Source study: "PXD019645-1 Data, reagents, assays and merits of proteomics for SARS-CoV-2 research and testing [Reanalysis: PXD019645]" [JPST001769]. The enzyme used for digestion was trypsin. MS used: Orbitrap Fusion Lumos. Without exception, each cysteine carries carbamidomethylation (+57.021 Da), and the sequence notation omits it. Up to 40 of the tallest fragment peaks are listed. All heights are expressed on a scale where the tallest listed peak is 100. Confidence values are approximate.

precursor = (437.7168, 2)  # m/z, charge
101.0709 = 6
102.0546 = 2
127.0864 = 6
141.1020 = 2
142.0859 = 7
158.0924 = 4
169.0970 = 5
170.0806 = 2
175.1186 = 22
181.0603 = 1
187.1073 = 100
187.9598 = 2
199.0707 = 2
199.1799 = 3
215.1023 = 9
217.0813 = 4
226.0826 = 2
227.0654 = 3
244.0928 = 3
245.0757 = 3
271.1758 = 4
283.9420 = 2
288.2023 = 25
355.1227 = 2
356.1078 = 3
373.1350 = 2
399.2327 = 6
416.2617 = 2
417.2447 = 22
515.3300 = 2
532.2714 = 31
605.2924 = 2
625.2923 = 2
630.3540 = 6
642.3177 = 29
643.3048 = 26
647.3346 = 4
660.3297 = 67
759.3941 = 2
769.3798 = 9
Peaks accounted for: 175.1186 -> y1 +R; 288.2023 -> y2 +L; 417.2447 -> y3 +E; 532.2714 -> y4 +D; 660.3297 -> y5 +Q; 759.3941 -> y6 +V; 215.1023 -> b2 +DV; 158.0924 -> y1-NH3; 271.1758 -> y2-NH3; 399.2327 -> y3-H2O; 642.3177 -> y5-H2O; 643.3048 -> y5-NH3; 187.1073 -> a2; 217.0813 -> int(DE-CO); 227.0654 -> int(DE-H2O); 244.0928 -> int(QD); 245.0757 -> int(DE); 355.1227 -> int(QDE-H2O); 373.1350 -> int(QDE); 101.0709 -> immonium Q; 102.0546 -> immonium E
Top candidate: DVQDELR - 0.99
Modifications: none
Molecular formula: C35H59N11O15
Theoretical neutral mass: 873.4192 Da
Intensity explained: 85%
Cleavages seen: 6 of 6
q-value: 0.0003
Measured neutral mass: 873.419 Da
Stretches of unproven order: none